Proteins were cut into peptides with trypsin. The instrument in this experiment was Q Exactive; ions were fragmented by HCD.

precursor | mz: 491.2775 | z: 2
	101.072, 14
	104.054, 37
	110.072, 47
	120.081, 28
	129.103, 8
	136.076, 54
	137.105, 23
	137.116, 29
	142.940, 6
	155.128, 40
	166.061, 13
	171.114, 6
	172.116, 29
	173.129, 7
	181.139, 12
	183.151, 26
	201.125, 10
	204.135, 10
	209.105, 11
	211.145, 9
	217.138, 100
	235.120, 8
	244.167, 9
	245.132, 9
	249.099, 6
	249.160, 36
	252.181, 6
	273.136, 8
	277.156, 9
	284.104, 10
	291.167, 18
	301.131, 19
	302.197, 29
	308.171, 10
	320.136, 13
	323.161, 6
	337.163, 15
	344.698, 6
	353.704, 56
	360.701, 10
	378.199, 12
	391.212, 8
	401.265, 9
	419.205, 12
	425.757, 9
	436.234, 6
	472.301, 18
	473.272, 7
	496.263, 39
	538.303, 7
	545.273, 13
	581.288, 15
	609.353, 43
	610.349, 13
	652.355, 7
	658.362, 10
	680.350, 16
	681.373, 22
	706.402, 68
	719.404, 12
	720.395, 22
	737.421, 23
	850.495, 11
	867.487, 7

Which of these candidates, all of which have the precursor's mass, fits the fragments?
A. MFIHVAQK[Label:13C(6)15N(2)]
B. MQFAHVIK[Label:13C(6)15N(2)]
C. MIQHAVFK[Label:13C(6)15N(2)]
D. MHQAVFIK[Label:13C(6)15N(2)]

MIQHAVFK[Label:13C(6)15N(2)], listed as C.

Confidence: 99%
Fragment annotation:
| m/z | ion |
|---|---|
| 101.072 | imm Q |
| 104.054 | imm M |
| 110.072 | imm H |
| 120.081 | imm F |
| 137.116 | y1-H2O |
| 155.128 | y1 |
| 217.138 | a2 |
| 245.132 | b2 |
| 302.197 | y2 |
| 308.171 | HAV internal |
| 337.163 | QHA internal |
| 360.701 | y6-NH3^2 |
| 401.265 | y3 |
| 425.757 | y7^2 |
| 436.234 | QHAV internal |
| 472.301 | y4 |
| 581.288 | b5 |
| 609.353 | y5 |
| 680.350 | b6 |
| 720.395 | y6-NH3 |
| 737.421 | y6 |
| 850.495 | y7 |